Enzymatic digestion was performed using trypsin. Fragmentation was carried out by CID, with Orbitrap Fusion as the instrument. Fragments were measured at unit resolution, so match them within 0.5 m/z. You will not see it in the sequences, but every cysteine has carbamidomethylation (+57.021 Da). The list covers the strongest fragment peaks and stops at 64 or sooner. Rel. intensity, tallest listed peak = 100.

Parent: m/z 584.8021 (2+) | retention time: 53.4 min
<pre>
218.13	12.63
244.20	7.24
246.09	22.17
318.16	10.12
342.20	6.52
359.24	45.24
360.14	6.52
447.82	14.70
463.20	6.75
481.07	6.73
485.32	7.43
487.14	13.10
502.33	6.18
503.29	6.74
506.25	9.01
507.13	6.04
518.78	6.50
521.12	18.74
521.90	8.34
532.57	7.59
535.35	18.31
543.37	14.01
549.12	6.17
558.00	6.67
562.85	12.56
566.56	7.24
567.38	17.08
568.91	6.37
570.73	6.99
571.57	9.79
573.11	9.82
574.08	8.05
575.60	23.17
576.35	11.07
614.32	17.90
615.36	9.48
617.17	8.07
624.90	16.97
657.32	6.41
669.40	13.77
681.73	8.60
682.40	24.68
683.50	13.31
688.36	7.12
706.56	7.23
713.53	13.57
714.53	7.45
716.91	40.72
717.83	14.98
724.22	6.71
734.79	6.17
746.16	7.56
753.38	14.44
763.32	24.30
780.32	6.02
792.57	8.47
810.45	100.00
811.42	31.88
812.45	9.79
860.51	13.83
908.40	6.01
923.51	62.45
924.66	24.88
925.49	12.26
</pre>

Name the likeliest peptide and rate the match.
NMIGAFYQPK (0.99)

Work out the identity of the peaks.
  244.20 y_2
  535.35 y_4
  682.40 y_5
  753.38 y_6
  810.45 y_7
  923.51 y_8
  246.09 b_2
  359.24 b_3
  487.14 b_5
  342.20 b_3-NH3
  780.32 b_7-NH3
  908.40 b_8-NH3
  218.13 a_2
  360.14 b_3 13C
  683.50 y_5 13C
  811.42 y_7 13C
  924.66 y_8 13C

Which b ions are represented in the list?
b2, b3 and b5.

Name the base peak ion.
For m/z 810.45, the assignment is y_7: the last 7 residues (GAFYQPK), charge 1+.

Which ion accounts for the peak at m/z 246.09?
m/z 246.09 corresponds to b_2, i.e. the first 2 residues (NM), charge 1+.

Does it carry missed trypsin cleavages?
Missed cleavages: none.